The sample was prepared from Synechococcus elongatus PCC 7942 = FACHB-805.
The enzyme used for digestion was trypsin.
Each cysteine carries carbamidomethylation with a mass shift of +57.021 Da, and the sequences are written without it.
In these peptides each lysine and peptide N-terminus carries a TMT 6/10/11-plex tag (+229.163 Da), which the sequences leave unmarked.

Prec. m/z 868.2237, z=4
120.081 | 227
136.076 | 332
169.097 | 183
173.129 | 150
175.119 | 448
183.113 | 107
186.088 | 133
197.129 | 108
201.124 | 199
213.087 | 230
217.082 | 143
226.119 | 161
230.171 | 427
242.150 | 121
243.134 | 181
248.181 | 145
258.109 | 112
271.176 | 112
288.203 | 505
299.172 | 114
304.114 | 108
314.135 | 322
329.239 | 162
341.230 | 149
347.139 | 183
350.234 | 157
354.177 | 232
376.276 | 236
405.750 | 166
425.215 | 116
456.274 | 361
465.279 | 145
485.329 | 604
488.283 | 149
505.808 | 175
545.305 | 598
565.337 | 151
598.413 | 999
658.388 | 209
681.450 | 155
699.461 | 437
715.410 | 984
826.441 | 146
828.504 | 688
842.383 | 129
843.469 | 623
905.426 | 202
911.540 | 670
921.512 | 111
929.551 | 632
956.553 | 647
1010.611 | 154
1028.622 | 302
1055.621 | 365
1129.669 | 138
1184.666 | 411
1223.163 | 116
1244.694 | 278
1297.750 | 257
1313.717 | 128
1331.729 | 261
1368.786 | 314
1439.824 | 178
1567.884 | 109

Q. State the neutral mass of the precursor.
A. Neutral mass: 3468.866 Da; formula: (m/z − 1.00728) × 4.

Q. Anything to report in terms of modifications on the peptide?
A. Yes. Modification entry: oxidation on M17.

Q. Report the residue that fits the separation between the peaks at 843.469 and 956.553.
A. The residue mass of leucine or isoleucine (L/I) is 113.084, which matches the gap of 113.084.

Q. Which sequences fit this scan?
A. VGVITETVTDSPAGQAM[+15.9949]QAALEVLQGLGAEIR
Probability correct: 0.90

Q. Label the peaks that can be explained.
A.
169.097 → int(PA)
173.129 → int(TV-CO)
175.119 → y1
183.113 → int(TV-H2O)
186.088 → int(GQ)
201.124 → int(TV)
217.082 → int(TD)
226.119 → int(PAG)
230.171 → tag ion
242.150 → int(LQ)
243.134 → int(LE)
258.109 → int(GAE)
271.176 → y2-NH3
288.203 → y2
299.172 → int(LQG)
304.114 → int(TDS)
329.239 → b1
347.139 → int(QAM[+15.9949])
354.177 → int(PAGQ)
425.215 → int(PAGQA)
485.329 → b3
488.283 → y4
545.305 → y5
598.413 → b4
658.388 → y6
681.450 → b5-H2O
699.461 → b5
715.410 → y7
826.441 → y8-NH3
828.504 → b6
843.469 → y8
911.540 → b7-H2O
929.551 → b7
956.553 → y9
1010.611 → b8-H2O
1028.622 → b8
1055.621 → y10
1129.669 → b9
1184.666 → y11
1244.694 → b10
1297.750 → y12
1313.717 → b11-H2O
1331.729 → b11
1368.786 → y13
1439.824 → y14
1567.884 → y15

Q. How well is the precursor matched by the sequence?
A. Calc. m/z 868.2157, error +9.2 ppm.

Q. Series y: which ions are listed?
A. y1, y2, y4, y5, y6, y7, y8, y9, y10, y11, y12, y13, y14 and y15.